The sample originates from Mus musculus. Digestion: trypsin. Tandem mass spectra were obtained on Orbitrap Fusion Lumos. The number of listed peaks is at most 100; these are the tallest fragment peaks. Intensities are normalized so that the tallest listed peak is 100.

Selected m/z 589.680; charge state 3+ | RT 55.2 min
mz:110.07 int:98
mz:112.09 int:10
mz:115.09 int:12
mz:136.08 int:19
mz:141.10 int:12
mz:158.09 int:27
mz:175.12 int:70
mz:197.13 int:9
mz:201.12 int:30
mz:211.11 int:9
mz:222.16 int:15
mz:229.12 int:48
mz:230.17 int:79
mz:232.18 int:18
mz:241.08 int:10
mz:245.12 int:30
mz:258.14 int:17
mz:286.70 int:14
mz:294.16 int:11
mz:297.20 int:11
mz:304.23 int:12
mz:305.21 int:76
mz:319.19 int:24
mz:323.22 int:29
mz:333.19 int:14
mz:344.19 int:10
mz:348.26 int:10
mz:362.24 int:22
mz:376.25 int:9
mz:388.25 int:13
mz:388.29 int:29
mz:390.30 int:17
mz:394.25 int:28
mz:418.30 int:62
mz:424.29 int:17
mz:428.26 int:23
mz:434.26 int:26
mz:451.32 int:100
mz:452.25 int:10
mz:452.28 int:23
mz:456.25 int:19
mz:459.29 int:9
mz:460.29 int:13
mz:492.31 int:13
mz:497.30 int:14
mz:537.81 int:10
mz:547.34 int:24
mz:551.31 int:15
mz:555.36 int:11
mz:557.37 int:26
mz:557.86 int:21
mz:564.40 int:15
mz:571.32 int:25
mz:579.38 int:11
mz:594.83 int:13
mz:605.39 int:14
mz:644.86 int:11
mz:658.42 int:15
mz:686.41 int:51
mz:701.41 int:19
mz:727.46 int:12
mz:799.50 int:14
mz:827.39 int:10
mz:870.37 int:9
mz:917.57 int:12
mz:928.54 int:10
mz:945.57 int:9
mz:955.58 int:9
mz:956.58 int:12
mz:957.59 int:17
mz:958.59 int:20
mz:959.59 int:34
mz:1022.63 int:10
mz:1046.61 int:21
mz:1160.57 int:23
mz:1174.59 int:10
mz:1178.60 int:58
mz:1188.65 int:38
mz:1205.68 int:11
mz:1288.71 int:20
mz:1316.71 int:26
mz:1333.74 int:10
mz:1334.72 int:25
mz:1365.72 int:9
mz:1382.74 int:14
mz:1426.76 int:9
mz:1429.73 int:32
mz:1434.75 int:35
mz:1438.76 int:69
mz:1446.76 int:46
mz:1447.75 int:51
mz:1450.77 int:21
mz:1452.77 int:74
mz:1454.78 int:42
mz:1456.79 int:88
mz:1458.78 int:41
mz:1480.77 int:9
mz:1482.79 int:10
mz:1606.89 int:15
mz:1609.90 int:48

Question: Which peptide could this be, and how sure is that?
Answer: [+304.2071]-LREIEENQK[+304.2071]
Est. probability: 0.98

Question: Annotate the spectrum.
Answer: y1 at 451.32, cleaved tag at 305.21, b1 at 418.30, b3-NH3 at 686.41, b7 at 1188.65, b2-NH3 at 557.37, b8 at 1316.71, a8 at 1288.71, a1 at 390.30, b4-NH3 at 799.50, b7++ at 594.83, a5 at 917.57, y2 at 579.38, b5-NH3 at 928.54, b6++ at 537.81, imm(R-NH3) at 112.09, b5 at 945.57

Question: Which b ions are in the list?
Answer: b1, b5, b6, b7 and b8.

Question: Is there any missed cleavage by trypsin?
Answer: The count is 1, after R2.